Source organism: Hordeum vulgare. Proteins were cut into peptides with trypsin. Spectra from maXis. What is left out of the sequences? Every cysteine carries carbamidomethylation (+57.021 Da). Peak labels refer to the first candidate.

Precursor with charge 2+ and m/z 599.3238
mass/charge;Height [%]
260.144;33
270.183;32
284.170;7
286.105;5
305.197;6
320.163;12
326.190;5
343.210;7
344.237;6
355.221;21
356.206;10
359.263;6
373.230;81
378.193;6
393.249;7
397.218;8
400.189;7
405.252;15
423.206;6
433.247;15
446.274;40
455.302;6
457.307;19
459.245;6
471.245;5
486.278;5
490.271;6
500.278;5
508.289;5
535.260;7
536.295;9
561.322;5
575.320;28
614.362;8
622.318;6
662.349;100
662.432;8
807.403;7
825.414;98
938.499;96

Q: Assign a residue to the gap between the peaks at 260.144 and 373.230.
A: That is a gap of 113.086, so it matches leucine or isoleucine (L/I) (residue mass 113.084).

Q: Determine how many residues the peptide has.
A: Peptide length = 10 residues.

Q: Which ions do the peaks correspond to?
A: {"446.274": "y4+", "575.320": "y5+", "662.349": "y6+", "825.414": "y7+", "938.499": "y8+", "260.144": "b2+", "373.230": "b3+", "536.295": "b4+", "807.403": "y7-H2O+", "355.221": "b3-H2O+", "356.206": "b3-NH3+", "405.252": "int(KLY)"}

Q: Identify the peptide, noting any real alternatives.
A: MKLYSESLAR (0.99)

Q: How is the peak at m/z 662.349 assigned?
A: The ion y6+ accounts for m/z 662.349: the last 6 residues (SESLAR), charge 1+.

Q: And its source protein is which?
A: Guanosine nucleotide diphosphate dissociation inhibitor (LOC123442859, F2E0S1), residues 208 to 217; number of other genes with the same peptide: 2.